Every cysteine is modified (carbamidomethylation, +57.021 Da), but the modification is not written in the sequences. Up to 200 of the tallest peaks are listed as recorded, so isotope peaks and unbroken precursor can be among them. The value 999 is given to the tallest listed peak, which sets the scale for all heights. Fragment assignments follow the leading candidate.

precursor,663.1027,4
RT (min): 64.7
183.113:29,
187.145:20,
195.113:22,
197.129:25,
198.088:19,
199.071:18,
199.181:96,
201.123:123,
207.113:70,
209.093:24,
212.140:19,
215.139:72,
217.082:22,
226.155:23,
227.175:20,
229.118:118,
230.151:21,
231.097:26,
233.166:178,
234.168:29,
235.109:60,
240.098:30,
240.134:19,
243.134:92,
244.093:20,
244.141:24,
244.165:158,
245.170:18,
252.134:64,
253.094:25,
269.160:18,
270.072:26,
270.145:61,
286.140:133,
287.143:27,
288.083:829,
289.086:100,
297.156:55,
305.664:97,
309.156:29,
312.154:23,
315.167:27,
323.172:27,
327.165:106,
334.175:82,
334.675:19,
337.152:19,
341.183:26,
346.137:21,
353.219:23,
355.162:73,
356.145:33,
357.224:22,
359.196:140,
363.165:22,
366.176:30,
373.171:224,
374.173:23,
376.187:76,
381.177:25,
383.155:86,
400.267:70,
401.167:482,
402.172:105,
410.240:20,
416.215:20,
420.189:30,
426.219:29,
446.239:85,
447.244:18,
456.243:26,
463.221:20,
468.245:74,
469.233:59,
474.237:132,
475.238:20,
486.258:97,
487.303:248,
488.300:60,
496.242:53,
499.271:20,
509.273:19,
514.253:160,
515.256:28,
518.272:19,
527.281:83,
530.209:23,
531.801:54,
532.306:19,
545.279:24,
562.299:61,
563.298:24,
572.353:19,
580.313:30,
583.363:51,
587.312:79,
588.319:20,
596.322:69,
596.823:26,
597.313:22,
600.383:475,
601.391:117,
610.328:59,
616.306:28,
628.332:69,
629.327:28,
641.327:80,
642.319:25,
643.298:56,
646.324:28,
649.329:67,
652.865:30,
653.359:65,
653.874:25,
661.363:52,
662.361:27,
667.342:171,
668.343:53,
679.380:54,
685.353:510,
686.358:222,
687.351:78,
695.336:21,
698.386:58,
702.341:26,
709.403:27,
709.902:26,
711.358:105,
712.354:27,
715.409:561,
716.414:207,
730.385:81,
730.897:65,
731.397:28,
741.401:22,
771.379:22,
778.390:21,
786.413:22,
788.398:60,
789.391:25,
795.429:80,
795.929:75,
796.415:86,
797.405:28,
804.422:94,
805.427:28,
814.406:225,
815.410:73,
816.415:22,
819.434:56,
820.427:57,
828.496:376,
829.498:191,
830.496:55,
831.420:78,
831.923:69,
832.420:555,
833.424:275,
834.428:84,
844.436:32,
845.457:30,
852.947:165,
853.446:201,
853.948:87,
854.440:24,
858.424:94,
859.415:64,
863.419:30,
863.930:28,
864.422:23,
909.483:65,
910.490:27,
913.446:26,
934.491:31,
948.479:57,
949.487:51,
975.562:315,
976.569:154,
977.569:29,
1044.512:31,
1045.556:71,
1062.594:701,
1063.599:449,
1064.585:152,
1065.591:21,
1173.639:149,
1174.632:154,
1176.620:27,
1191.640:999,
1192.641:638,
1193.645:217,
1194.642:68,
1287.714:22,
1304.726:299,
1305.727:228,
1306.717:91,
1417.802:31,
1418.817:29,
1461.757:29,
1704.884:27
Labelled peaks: 244.165 = y2 +PK, 400.267 = y3 +R, 487.303 = y4 +S, 600.383 = y5 +I, 715.409 = y6 +D, 828.496 = y7 +L, 975.562 = y8 +F, 1062.594 = y9 +S, 531.801 = y9++, 1191.640 = y10 +E, 596.322 = y10++, 1304.726 = y11 +I, 652.865 = y11++, 1417.802 = y12 +L, 709.403 = y12++, 795.429 = y14++ +GD, 1704.884 = y15 +D, 852.947 = y15++, 909.483 = y16++ +I, 230.151 = b2 +KT, 359.196 = b3 +E, 456.243 = b4 +P, 527.281 = b5 +A, 628.332 = b6 +T, 685.353 = b7 +G, 832.420 = b8 +F, 226.155 = y2-H2O, 583.363 = y5-NH3, 698.386 = y6-NH3, 1173.639 = y10-H2O, 587.312 = y10-H2O++, 844.436 = y15-NH3++, 212.140 = b2-H2O, 341.183 = b3-H2O, 509.273 = b5-H2O, 305.664 = b6-H2O++, 667.342 = b7-H2O, 334.175 = b7-H2O++, 814.406 = b8-H2O, 804.422 = a8, 183.113 = IS-H2O internal, 199.071 = ES-H2O internal, 199.181 = LI-CO internal, 201.123 = IS internal, 207.113 = SF-CO internal, 215.139 = IE-CO internal, 217.082 = ES internal, 227.175 = LI internal, 229.118 = ID internal, 231.097 = TE internal, 235.109 = SF internal, 243.134 = IE internal, 244.141 = SR internal, 252.134 = PAT-H2O internal, 270.145 = PAT internal, 286.140 = IDG internal, 288.083 = DGD internal, 327.165 = PATG internal, 357.224 = ISR internal, 376.187 = FID internal, 401.167 = IDGD internal, 463.221 = SFLD internal, 474.237 = PATGF internal, 245.170 = y2 isotope, 287.143 = IDG internal isotope, 289.086 = DGD internal isotope, 334.675 = b7-H2O++ isotope, 402.172 = IDGD internal isotope, 475.238 = PATGF internal isotope, 532.306 = y9++ isotope, 596.823 = y10++ isotope, 601.391 = y5 isotope, 668.343 = b7-H2O isotope, 686.358 = b7 isotope, 709.902 = y12++ isotope, 716.414 = y6 isotope, 795.929 = y14++ isotope, 805.427 = a8 isotope, 815.410 = b8-H2O isotope, 816.415 = b8-H2O 2nd isotope, 829.498 = y7 isotope, 830.496 = y7 2nd isotope, 833.424 = b8 isotope, 834.428 = b8 2nd isotope, 853.446 = y15++ isotope, 853.948 = y15++ 2nd isotope, 976.569 = y8 isotope, 977.569 = y8 2nd isotope, 1063.599 = y9 isotope, 1192.641 = y10 isotope, 1193.645 = y10 2nd isotope, 1194.642 = y10 3rd isotope, 1305.727 = y11 isotope, 1418.817 = y12 isotope
Proposed peptide: KTEPATGFIDGDLIESFLDISRPK - 0.99
Elemental formula: C119H189N29O39 | Calculated monoisotopic mass: 2648.3697 Da | Explained intensity: 74% | Backbone bonds with an ion: 20 of 23 | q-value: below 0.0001 | Protein match: DNA damage-binding protein 1 (DDB1, Q16531)

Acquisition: The origin of the sample is Homo sapiens. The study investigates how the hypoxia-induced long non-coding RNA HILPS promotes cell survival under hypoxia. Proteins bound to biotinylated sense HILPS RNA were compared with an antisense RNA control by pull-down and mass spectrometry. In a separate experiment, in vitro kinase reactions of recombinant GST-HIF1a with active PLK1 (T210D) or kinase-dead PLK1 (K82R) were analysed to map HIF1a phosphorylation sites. Experimental condition: material: in vitro kinase reaction (recombinant GST-HIF1a); treatment: kinase: PLK1 T210D (active). Peptides were generated by digestion with trypsin. Note that the data were acquired on Q Exactive with HCD fragmentation.